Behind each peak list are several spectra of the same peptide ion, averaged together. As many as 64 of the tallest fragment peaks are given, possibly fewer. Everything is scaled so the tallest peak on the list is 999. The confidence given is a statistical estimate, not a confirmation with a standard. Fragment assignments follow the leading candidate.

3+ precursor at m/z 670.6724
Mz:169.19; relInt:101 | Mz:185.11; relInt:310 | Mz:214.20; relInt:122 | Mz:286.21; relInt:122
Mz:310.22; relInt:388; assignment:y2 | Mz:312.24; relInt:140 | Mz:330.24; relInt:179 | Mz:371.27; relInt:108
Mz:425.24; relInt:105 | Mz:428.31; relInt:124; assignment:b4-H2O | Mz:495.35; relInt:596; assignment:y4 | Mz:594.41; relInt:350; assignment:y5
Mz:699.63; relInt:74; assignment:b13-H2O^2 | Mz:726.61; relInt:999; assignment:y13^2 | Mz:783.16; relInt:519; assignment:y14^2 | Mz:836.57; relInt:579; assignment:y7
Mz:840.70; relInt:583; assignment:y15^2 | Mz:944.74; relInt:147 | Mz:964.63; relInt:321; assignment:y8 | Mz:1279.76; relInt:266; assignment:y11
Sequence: NDTDLTASDLKELVGQYK
Certainty: almost certain
Formula: C86H140N22O33
Share of listed intensity explained: 78%
Bonds covered: 9 of 17
Organism: Zea mays

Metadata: The sample derives from Zea mays. Fragmentation was done with HCD. Expect fragment mass errors of up to 0.5 m/z.